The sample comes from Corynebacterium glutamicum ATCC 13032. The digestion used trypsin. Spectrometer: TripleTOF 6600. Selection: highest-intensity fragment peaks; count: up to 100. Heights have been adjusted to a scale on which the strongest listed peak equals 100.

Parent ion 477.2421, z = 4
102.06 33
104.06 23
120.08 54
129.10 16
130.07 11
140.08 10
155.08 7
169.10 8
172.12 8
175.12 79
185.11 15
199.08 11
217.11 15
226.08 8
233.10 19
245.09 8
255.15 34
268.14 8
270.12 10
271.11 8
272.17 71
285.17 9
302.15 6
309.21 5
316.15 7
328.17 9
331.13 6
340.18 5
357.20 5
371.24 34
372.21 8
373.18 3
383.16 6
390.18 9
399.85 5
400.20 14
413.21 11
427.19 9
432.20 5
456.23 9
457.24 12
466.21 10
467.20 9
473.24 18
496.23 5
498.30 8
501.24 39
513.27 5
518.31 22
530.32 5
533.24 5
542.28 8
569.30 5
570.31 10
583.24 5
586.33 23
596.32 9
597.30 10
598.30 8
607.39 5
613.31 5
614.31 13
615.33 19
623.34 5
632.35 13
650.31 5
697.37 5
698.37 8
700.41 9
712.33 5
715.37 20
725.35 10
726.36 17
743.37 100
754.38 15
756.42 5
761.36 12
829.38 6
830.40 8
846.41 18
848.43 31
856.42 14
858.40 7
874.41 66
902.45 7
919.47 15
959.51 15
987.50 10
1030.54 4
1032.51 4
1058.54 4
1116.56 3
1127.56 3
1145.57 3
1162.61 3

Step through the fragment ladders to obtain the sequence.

From precursor m/z 477.2421 and charge 4+, the neutral mass comes to 1904.939 Da.

The y ladder begins at 19.018 (water plus a proton) and is read from the C-terminus:
y1 175.12: +156.10 = R
y2 272.17: +97.05 = P
y3 371.24: +99.07 = V
y4 518.31: +147.07 = F
y5 632.35: +114.04 = N
y7 848.43: +216.08 = a mass that would fit C + L/I, or D + T, or E + S
y8 919.47: +71.04 = A
What remains between the final y ion and the whole peptide (MH+)? 986.48 = an unread stretch

Series: b; read from: N-terminus; start: a proton (1.007):
b2 285.17: +284.16 = a mass that would fit Q + R
b3 400.20: +115.03 = D
b4 501.24: +101.04 = T
b6 743.37: +242.13 = a mass that would fit E + L/I, or K + N
b7 874.41: +131.04 = M
b8 987.50: +113.09 = L/I
b9 1058.54: +71.04 = A
b10 1145.57: +87.03 = S

The complement of y 632.35 lies 129.03 from b 1145.57: E

So far the sequence reads [284.16]DT[242.13]MLASENFVPR, with masses in place of the unread parts. I and L are not distinguished.

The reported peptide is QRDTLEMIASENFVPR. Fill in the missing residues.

- QR: calculated 284.160, observed 284.16
- LE: calculated 242.127, observed 242.13
Peptide mass: 1904.941 Da (calculated).

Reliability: 0.99
Assignments: 102.06 (immonium E), 104.06 (immonium M), 120.08 (immonium F), 175.12 (y1), 255.15 (y2-NH3), 268.14 (b2-NH3), 272.17 (y2), 285.17 (b2), 331.13 (internal SEN), 371.24 (y3), 373.18 (internal RDT), 400.20 (b3), 501.24 (b4), 518.31 (y4), 596.32 (b5-H2O), 597.30 (b5-NH3), 615.33 (y5-NH3), 632.35 (y5), 725.35 (b6-H2O), 743.37 (b6), 846.41 (a7), 848.43 (y7), 856.42 (b7-H2O), 874.41 (b7), 902.45 (y8-NH3), 919.47 (y8), 959.51 (a8), 987.50 (b8), 1030.54 (a9), 1058.54 (b9), 1127.56 (b10-H2O), 1145.57 (b10)